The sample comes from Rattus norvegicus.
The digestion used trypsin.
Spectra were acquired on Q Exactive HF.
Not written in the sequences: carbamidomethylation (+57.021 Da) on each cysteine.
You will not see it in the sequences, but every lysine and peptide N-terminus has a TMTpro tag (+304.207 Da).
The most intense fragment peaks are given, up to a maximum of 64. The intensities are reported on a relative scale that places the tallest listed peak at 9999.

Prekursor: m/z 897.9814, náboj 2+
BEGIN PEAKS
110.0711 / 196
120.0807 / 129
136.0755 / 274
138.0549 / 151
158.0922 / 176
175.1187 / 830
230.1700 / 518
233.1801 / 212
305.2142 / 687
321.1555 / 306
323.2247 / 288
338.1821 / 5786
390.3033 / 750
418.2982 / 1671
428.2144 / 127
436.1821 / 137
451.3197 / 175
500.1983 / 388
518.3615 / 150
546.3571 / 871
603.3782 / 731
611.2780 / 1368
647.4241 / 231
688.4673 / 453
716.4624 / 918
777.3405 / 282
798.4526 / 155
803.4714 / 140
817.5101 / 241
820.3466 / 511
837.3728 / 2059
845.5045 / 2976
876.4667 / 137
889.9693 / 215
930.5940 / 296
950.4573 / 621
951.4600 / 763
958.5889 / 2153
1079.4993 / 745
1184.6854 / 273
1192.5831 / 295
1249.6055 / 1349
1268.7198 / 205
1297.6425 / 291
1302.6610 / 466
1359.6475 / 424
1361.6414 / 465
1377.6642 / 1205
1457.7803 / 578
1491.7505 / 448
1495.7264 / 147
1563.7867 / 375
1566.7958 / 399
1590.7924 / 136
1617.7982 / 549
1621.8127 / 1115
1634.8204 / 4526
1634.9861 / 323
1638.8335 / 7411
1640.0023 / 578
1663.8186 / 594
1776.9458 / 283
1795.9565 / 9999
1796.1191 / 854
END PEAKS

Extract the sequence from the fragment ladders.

Precursor: m/z 897.9814; charge: 2+; neutral mass: 1793.948 Da.

Starting from water plus a proton (19.018), the y series reads from the C-terminus:
y1 175.1187: +156.1009 = R
y2 338.1821: +163.0634 = Y
y(n) 611.2780: +273.0959 = tentatively C(+57.02) + L/I, or S + W, order unknown
y(n) 837.3728: +226.0948 = tentatively E + P, order unknown
y(n) 950.4573: +113.0845 = L/I
y(n) 1079.4993: +129.0420 = E
y(n) 1192.5831: +113.0838 = L/I
y(n) 1249.6055: +57.0224 = G
y(n) 1377.6642: +128.0587 = Q
The whole peptide (MH+) lies 417.29 above the last y ion, matching L/I with the terminal +304.21

Series: b; read from: N-terminus; start: a proton (1.007):
b1 418.2982: +417.2909 = L/I with the terminal +304.21
b2 546.3571: +128.0589 = Q
b3 603.3782: +57.0211 = G
b4 716.4624: +113.0842 = L/I
b5 845.5045: +129.0421 = E
b6 958.5889: +113.0844 = L/I
b8 1184.6854: +226.0965 = tentatively E + P, order unknown
b(n) 1457.7803: +273.0949 = tentatively C(+57.02) + L/I, or S + W, order unknown
The gap from the last b ion to the whole peptide (MH+, less water) is 319.16, which corresponds to tentatively R + Y, order unknown

The steps fix LQGLEL<gap 226.0965><gap 273.0949>YR, where a mass stands for residues that they leave open. Any L could be I.

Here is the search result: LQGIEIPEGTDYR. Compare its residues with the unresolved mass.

226.0965 = PE (calculated 226.095)
273.0949 = GTD (calculated 273.096)
Peptide mass: 1793.948 Da (calculated).

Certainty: very high, 99%
Matched peaks: 175.1187 [y1]; 338.1821 [y2]; 611.2780 [y5]; 837.3728 [y7]; 950.4573 [y8]; 1079.4993 [y9]; 1192.5831 [y10]; 1249.6055 [y11]; 1377.6642 [y12]; 418.2982 [b1]; 546.3571 [b2]; 603.3782 [b3]; 716.4624 [b4]; 845.5045 [b5]; 958.5889 [b6]; 1184.6854 [b8]; 1457.7803 [b11]; 158.0922 [y1-NH3]; 321.1555 [y2-NH3]; 436.1821 [y3-NH3]; 820.3466 [y7-NH3]; 1359.6475 [y12-H2O]; 390.3033 [a1]; 518.3615 [a2]; 688.4673 [a4]; 817.5101 [a5]; 930.5940 [a6]; 428.2144 [QGIE internal]; 500.1983 [PEGTD internal]; 136.0755 [imm. Y]; 305.2142 [cleaved tag]